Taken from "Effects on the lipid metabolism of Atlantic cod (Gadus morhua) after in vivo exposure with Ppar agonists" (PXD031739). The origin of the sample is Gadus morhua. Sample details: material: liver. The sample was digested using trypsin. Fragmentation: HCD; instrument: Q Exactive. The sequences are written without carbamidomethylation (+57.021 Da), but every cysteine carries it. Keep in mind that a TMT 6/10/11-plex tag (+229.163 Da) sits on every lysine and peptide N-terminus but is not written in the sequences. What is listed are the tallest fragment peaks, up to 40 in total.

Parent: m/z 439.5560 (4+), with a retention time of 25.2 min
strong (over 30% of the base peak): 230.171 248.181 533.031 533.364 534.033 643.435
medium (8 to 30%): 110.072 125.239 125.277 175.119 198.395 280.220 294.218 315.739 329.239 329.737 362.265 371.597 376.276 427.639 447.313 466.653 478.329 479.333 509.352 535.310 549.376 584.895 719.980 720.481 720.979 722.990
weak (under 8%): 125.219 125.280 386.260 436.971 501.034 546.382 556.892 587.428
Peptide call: KAPKPVAK
Estimated confidence: high
Runners-up: none
Modified residues: only the fixed ones
Formula: C71[13C]16H151N15[15N]4O17
Neutral mass: 1754.195 Da
Peak identities: 230.171 [intact tag], 294.218 [b1++], 329.737 [b2++], 371.597 [b4+++], 376.276 [y1+], 436.971 [b6+++], 447.313 [y2+], 546.382 [y3+], 549.376 [y6++], 556.892 [b4++], 584.895 [y7++], 587.428 [b1+], 643.435 [y4+]